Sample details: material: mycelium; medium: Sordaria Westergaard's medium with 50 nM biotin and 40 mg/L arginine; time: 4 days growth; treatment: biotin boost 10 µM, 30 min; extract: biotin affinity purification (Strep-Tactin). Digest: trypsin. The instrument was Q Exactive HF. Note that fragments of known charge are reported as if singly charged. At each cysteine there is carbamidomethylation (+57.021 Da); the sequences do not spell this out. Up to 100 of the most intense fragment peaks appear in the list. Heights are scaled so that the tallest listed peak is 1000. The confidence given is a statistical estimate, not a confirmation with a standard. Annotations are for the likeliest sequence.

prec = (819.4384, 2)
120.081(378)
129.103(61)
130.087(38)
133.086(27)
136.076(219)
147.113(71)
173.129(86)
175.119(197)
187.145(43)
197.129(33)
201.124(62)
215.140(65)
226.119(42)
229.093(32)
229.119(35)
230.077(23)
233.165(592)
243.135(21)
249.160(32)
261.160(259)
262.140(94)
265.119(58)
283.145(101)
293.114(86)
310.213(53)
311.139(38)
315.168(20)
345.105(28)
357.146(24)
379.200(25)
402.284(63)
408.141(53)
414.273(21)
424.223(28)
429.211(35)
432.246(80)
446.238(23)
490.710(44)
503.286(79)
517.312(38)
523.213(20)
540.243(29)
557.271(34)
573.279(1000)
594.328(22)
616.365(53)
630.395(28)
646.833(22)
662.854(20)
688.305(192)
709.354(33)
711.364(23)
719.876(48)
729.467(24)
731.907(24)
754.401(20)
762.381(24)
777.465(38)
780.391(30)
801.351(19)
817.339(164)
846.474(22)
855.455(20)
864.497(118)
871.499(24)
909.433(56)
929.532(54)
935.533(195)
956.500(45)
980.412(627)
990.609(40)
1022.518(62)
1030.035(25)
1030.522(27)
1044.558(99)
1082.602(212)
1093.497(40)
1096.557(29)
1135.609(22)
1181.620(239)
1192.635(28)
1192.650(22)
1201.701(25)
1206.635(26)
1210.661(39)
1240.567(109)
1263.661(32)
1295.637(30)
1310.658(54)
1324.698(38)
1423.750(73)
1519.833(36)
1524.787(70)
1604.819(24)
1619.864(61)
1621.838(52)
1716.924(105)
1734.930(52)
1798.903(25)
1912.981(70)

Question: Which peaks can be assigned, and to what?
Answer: 147.113 (y1), 262.140 (y2), 432.246 (y4), 503.286 (y5), 616.365 (y6), 929.532 (y9), 1044.558 (y10), 1181.620 (y11), 1310.658 (y12), 1423.750 (y13), 1524.787 (y14), 215.140 (b2), 594.328 (b5), 709.354 (b6), 780.391 (b7), 909.433 (b8), 1022.518 (b9), 1135.609 (b10), 1206.635 (b11), 1263.661 (b12), 129.103 (y1-H2O), 130.087 (y1-NH3), 646.833 (y12-H2O++), 197.129 (b2-H2O), 310.213 (b3-H2O), 762.381 (b7-H2O), 187.145 (a2)

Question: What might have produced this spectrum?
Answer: LTIEHDAELLAGLDK (prob. 0.99)